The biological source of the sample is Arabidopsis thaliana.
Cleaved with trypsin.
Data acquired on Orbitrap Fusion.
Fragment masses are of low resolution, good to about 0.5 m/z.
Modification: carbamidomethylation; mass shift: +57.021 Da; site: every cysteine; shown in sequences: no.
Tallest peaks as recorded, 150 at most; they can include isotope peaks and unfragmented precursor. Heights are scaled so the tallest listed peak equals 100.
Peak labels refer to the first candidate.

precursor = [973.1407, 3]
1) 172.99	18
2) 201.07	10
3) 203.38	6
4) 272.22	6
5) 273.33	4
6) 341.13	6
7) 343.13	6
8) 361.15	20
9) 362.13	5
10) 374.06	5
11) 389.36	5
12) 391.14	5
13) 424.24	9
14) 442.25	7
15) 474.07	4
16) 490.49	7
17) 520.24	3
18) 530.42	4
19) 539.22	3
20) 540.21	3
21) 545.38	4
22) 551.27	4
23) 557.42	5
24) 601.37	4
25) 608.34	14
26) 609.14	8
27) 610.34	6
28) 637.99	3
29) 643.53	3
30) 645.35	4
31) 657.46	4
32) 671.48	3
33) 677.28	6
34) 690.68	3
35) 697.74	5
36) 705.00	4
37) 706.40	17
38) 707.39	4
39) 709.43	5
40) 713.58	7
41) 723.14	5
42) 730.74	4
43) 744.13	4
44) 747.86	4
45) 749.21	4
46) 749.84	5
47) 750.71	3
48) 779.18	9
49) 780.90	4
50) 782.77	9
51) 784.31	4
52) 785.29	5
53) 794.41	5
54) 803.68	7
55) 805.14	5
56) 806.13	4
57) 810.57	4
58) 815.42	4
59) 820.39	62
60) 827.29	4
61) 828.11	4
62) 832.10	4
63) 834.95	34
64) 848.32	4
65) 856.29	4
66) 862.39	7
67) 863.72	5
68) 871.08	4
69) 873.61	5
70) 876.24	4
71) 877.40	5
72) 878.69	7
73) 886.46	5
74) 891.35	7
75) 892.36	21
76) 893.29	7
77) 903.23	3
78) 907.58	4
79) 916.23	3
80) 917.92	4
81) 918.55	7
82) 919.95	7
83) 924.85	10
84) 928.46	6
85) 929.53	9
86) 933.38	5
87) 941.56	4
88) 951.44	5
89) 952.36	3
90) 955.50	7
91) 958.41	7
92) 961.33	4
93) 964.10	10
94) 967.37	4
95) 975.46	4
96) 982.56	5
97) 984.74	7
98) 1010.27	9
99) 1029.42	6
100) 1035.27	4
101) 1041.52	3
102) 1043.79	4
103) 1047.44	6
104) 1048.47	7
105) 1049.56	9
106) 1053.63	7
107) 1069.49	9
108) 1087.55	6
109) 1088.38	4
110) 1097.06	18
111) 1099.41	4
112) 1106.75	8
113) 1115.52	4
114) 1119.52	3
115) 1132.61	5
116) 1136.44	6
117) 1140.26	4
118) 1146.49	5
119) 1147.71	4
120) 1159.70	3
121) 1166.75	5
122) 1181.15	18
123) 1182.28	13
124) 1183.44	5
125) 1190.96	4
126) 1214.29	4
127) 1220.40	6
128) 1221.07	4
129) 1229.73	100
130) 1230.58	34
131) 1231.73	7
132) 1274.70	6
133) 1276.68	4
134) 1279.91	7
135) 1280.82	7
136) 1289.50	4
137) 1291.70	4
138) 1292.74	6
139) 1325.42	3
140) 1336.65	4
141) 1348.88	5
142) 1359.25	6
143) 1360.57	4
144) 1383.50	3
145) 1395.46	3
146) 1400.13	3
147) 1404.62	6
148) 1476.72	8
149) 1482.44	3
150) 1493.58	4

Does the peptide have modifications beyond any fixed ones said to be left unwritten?
Modifications to report: none.

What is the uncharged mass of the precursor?
By the relation M = (m/z − 1.00728) × 3, M is 2916.400 Da.

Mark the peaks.
361.15: y(2) +WR
706.40: y(5) +TED
1047.44: y(8) +ELV
1146.49: y(9) +V
1274.70: y(10) +K
1476.72: y(12) +SD
924.85: y(16)++
1010.27: y(18)++ +VA
1097.06: y(20)++ +SS
1181.15: y(22)++ +PA
1229.73: y(23)++ +P
820.39: y(23)+++
201.07: b(2) +TV
1069.49: b(12)
1106.75: b(23)++
1029.42: y(8)-H2O
341.13: b(4)-H2O
539.22: b(6)-H2O
172.99: a(2)
362.13: y(2) 13C

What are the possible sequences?
* TVASTPPASSVAGGEESDKVELVTEDWR, 0.99

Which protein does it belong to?
Protein-lysine N-methyltransferase C24_LOCUS16107 (C24_LOCUS16107, A0A5S9XMN1), residues 48 to 75; the same sequence is also encoded elsewhere (other genes: 3).

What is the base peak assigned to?
The peak at m/z 1229.73 comes from y(23)++, that is, the last 23 residues (PPASSVAGGEESDKVELVTEDWR), charge 2+.